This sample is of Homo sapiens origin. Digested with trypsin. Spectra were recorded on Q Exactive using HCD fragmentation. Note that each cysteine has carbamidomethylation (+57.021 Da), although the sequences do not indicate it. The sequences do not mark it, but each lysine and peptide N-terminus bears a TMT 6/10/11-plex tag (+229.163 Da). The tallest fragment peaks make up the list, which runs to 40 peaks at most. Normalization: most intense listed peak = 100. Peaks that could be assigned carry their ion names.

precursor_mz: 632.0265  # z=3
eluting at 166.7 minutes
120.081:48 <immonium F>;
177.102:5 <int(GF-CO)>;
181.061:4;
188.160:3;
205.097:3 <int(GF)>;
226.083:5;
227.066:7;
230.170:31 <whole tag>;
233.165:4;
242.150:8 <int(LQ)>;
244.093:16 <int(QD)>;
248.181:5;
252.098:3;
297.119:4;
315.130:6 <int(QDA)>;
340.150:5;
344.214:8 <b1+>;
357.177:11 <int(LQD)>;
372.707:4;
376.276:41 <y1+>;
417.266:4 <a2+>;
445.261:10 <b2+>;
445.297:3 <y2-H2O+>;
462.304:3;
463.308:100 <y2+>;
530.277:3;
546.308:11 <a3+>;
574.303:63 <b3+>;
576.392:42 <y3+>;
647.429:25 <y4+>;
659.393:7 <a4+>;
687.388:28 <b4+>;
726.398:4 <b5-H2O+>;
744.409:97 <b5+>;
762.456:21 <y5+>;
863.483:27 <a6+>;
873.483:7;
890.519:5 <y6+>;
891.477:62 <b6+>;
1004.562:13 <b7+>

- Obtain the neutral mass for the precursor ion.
  The m/z less the proton mass (1.00728), all multiplied by 3, is 1893.058 Da.

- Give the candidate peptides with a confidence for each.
  #1 NTEIGFLQDALSK | 99%

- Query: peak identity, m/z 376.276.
  m/z 376.276 is labelled y1+, which refers to the last residue (K), charge 1+.